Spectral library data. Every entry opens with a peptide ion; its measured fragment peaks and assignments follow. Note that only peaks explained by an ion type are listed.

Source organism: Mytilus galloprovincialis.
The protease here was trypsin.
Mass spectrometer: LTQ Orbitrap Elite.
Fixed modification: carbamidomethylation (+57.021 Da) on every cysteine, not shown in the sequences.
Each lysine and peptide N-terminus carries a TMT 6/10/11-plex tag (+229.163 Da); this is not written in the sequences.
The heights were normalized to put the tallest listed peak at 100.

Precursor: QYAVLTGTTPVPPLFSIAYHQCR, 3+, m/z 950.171
(110.071, 21) <imm. H>
(136.076, 10) <imm. Y>
(159.077, 8) <internal-TG>
(169.133, 17) <internal-PV-28>
(175.119, 7) <y1>
(183.149, 17) <internal-PL-28>
(197.129, 7) <internal-PV>
(211.144, 16) <internal-PL>
(230.170, 37) <cleaved tag>
(266.126, 7) <internal-HQ>
(308.198, 14) <internal-PPL>
(358.228, 15) <b1>
(463.208, 8) <y3>
(493.298, 7) <a2>
(521.291, 29) <b2>
(542.295, 6) <internal-PPLFS>
(564.333, 7) <a3>
(583.240, 7) <y4-17>
(592.330, 71) <b3>
(600.266, 14) <y4>
(663.402, 12) <a4>
(691.398, 100) <b4>
(746.302, 8) <y5-17>
(763.332, 8) <y5>
(804.483, 59) <b5>
(834.367, 16) <y6>
(905.523, 16) <b6>
(947.449, 9) <y7>
(962.543, 17) <b7>
(1034.485, 22) <y8>
(1063.589, 23) <b8>
(1146.627, 20) <b9-18>
(1181.552, 39) <y9>
(1294.624, 20) <y10>
(1391.696, 35) <y11>
(1471.715, 9) <y12-17>
(1488.747, 76) <y12>
Assignment confidence: 0.99